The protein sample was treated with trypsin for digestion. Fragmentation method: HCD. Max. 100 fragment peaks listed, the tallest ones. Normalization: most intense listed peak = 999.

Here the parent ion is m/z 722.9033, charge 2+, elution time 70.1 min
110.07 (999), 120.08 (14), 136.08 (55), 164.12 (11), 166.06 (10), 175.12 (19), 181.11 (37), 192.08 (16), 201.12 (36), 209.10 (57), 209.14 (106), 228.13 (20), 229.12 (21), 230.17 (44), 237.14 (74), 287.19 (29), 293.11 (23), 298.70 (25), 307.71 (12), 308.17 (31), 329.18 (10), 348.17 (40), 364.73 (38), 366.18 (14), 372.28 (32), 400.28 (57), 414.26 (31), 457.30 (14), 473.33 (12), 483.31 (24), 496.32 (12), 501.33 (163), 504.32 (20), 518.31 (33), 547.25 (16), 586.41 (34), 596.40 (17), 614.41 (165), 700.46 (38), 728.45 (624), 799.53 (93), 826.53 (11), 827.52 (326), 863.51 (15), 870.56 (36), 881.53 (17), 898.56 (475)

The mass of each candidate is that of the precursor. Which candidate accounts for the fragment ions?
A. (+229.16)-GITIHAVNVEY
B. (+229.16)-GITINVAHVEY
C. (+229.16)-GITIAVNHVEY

The answer is B, (+229.16)-GITINVAHVEY. b and y ion matches: 5 for A, 9 for B and 7 for C.

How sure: 99%
Ion assignments: 110.07 (Imm-H), 136.08 (Imm-Y), 181.11 (internal-AH-CO), 201.12 (internal-VE-CO), 209.10 (internal-AH), 209.14 (internal-HV-CO), 228.13 (internal-IN), 229.12 (internal-VE), 230.17 (cleaved tag), 237.14 (internal-HV), 287.19 (b(1)), 293.11 (y(2)-H2O), 308.17 (internal-VAH), 329.18 (internal-TIN), 348.17 (internal-HVE-H2O), 366.18 (internal-HVE), 372.28 (a(2)), 400.28 (b(2)), 473.33 (a(3)), 483.31 (b(3)-H2O), 501.33 (b(3)), 518.31 (b(8)²⁺), 547.25 (y(4)), 586.41 (a(4)), 596.40 (b(4)-H2O), 614.41 (b(4)), 700.46 (a(5)), 728.45 (b(5)), 799.53 (a(6)), 827.52 (b(6)), 870.56 (a(7)), 881.53 (b(7)-NH3), 898.56 (b(7))